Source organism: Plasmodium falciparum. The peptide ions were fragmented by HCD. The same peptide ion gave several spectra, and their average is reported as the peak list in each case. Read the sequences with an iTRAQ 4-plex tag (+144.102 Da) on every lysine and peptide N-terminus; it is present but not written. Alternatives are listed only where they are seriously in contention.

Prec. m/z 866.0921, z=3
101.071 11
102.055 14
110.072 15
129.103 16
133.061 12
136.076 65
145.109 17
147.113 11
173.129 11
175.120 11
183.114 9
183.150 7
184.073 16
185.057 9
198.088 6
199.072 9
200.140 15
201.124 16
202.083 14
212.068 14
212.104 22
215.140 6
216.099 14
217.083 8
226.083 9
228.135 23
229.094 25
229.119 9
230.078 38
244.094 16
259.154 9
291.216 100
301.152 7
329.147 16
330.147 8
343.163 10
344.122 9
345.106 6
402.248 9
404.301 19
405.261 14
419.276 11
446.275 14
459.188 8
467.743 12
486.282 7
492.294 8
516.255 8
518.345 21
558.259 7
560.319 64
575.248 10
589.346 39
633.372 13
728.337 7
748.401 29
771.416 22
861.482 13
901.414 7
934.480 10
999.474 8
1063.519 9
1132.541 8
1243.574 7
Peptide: TSINPNYESLNDDQIDDNIK
Est. probability: 99%
Formula: C104[13C]6H174N28[15N]2O42
Explained intensity: 44%
Cleavages seen: 12 of 19
Residues the ladder does not order: T1-S2, P5-N6, S9-Q14
Peaks accounted for: {"y1": 291.22, "immonium Y": 136.08, "b4": 560.32, "y5": 748.40, "b6": 771.42, "y3": 518.35, "y2": 404.30, "cleaved tag": 145.11, "b3": 446.28, "immonium E": 102.06, "y4": 633.37, "y6": 861.48, "immonium Q": 101.07, "int. LND": 343.16, "b7": 934.48, "b8": 1063.52, "y18(2+)": 1132.54, "int. NDD": 345.11}